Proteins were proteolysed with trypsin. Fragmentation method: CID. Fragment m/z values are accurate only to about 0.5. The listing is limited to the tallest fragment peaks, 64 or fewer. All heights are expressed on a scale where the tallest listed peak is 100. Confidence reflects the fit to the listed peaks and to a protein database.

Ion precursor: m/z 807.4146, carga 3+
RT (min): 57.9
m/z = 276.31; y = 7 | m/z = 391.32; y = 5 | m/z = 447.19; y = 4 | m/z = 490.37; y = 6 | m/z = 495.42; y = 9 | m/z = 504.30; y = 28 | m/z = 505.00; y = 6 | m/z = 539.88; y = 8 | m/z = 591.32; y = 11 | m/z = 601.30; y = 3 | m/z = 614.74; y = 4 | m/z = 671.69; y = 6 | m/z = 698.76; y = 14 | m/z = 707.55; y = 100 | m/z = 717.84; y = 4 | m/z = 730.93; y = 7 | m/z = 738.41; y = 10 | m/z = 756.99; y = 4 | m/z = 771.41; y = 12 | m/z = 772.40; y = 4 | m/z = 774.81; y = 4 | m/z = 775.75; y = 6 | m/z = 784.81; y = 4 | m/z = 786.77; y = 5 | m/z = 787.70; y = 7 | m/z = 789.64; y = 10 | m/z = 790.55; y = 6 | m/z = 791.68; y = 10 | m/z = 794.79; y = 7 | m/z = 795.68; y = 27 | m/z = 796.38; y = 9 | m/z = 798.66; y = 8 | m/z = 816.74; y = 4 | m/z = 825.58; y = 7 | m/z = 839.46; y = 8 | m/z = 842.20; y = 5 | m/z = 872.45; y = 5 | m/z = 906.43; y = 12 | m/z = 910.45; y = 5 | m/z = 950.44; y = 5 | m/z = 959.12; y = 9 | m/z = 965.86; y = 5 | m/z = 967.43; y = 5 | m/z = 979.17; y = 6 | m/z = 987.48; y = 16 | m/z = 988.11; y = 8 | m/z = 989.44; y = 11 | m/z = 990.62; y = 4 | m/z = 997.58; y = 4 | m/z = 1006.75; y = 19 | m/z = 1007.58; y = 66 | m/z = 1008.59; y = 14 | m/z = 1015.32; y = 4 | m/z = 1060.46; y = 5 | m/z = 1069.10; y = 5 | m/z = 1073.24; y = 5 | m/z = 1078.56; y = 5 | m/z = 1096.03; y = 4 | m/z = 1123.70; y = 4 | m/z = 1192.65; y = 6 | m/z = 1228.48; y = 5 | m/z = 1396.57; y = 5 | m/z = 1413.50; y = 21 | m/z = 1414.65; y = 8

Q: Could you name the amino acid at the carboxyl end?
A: It is arginine (R).

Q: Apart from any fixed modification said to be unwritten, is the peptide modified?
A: No, there is none to report.

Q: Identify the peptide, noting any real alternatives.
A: VIAYGPGLTNGNANAPATFTVDTR, probability 99%

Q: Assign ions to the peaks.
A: 276.31 [y2] | 391.32 [y3] | 447.19 [b4] | 490.37 [y4] | 504.30 [b5] | 539.88 [y10++] | 591.32 [y5] | 601.30 [b6] | 614.74 [b13++] | 707.55 [b15++] | 717.84 [y14++] | 738.41 [y6] | 771.41 [b8] | 772.40 [b8 isotope] | 774.81 [y15++] | 791.68 [b17++] | 825.58 [y16++] | 839.46 [y7] | 872.45 [b9] | 906.43 [b19-H2O++] | 959.12 [y19++] | 987.48 [y20++] | 989.44 [y9-H2O] | 990.62 [y9-H2O isotope] | 1006.75 [b21-H2O++] | 1007.58 [y9] | 1008.59 [y9 isotope] | 1069.10 [y21++] | 1073.24 [b22++] | 1078.56 [y10] | 1123.70 [b23++] | 1192.65 [y11]

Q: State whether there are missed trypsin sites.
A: It has none.